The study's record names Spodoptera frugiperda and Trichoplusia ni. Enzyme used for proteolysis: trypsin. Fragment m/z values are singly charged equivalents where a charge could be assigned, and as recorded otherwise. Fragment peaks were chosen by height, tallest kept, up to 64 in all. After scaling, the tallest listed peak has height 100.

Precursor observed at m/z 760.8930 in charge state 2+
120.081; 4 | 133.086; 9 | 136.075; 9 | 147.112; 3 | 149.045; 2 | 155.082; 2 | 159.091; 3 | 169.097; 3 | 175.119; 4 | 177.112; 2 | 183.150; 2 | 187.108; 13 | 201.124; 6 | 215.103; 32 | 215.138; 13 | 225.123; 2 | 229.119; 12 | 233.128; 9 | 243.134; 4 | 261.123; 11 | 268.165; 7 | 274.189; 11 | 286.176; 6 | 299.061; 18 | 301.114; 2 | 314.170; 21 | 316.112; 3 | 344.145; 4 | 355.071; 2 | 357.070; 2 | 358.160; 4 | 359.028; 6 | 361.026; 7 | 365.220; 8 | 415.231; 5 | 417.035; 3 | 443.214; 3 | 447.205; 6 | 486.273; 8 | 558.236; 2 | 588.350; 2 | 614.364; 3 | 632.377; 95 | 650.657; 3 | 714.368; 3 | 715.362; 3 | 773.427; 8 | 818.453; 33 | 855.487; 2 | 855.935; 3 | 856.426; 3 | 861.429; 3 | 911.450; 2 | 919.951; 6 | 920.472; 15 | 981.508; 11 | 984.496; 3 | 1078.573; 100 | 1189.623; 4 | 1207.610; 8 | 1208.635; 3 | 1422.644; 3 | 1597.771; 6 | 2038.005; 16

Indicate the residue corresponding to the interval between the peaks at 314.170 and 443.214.
Spacing 129.044 -> glutamate (E), residue mass 129.043.

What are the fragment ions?
147.112 = y1, 365.220 = y3, 632.377 = y6, 818.453 = y7, 981.508 = y8, 1078.573 = y9, 1207.610 = y10, 215.103 = b2, 314.170 = b3, 443.214 = b4, 201.124 = y2-17, 187.108 = a2, 286.176 = a3, 155.082 = PG internal, 229.119 = VE internal, 233.128 = PY-28 internal, 261.123 = PY internal, 268.165 = PGL internal, 344.145 = DVE internal, 415.231 = PGLF internal, 447.205 = PYW internal, 486.273 = PGLFA internal, 120.081 = immonium F, 136.075 = immonium Y, 159.091 = immonium W

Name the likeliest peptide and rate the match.
* VDVEPYWPGLFAK: 99%

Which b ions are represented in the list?
b2, b3 and b4.